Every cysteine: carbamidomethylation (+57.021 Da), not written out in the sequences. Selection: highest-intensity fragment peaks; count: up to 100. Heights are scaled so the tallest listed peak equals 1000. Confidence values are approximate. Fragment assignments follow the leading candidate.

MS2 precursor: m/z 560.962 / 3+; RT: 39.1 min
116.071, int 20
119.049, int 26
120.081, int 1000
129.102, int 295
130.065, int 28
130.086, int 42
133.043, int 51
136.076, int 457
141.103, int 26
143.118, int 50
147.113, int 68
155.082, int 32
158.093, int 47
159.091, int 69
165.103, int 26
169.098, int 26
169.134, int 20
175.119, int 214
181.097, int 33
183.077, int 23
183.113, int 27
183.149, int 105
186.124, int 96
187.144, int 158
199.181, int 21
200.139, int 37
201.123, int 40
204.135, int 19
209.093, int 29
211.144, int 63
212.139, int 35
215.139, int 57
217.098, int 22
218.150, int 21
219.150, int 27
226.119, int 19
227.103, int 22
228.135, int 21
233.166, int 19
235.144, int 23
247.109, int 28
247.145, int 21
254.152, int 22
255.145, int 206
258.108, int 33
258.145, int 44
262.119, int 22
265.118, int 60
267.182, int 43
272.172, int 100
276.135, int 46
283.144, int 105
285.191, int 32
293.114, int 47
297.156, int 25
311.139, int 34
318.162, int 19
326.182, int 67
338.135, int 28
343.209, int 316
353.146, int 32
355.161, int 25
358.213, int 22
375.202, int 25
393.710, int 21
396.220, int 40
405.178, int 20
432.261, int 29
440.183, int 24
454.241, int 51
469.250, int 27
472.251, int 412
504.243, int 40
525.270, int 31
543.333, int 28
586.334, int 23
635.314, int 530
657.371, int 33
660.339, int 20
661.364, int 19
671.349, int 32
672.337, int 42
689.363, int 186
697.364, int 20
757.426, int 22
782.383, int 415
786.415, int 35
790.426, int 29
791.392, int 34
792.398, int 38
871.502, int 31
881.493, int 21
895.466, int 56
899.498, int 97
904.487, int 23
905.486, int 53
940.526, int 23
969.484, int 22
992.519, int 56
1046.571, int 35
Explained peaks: 120.081 (imm. F), 635.314 (y5), 136.076 (imm. Y), 782.383 (y6), 472.251 (y4), 343.209 (y3), 175.119 (y1), 255.145 (y2-NH3), 689.363 (b6), 283.144 (internal FY-CO), 183.149 (internal PL-CO), 272.172 (y2), 899.498 (b8), 186.124 (b2), 326.182 (y3-NH3), 211.144 (internal PL), 265.118 (internal YE-CO), 895.466 (y7), 992.519 (y8), 454.241 (y4-H2O), 158.093 (y1-NH3), 293.114 (internal YE), 276.135 (internal FQ), 267.182 (b3-H2O), 672.337 (b6-NH3), 504.243 (internal VFQE), 786.415 (b7), 1046.571 (b9), 311.139 (internal FY), 258.108 (internal QE), 671.349 (b6-H2O), 285.191 (b3), 871.502 (a8), 209.093 (internal EP-H2O), 432.261 (b4), 219.150 (internal VF-CO), 169.098 (b2-NH3), 355.161 (internal QEP), 375.202 (internal VFQ), 440.183 (internal FYE), 227.103 (internal EP), 358.213 (internal PLF), 247.145 (internal VF), 881.493 (b8-H2O), 393.710 (b7²⁺), 405.178 (internal FQE), 661.364 (a6), 318.162 (y5²⁺)
Top hit: GKVFQEPLFYEAPR
Estimated confidence: 99%
PTMs: none
Bond coverage: 11 of 13

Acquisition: Species of origin: Homo sapiens. The study tests a serum- and albumin-free culture approach for adipose-derived stem cells (ASCs) and uses it to assess how hypoxia changes the ASC proteome. ASCs from three donors were preconditioned for 24 h at 20 % or 1 % oxygen. Conditioned medium was split into a secretome (>30 kDa) and a peptidome (3–30 kDa) fraction, cell lysates gave the proteome, and each was measured in four biological replicates by label-free LC-MS/MS. Conditions of this sample: strain: primary adipose-derived stem cells; medium: StemPro E8 serum- and albumin-free medium; time: 24 h preconditioning; method: nanoUPLC C18 reversed phase, Q Exactive Plus, positive mode, label-free. Proteins were digested with trypsin. Fragmentation: HCD.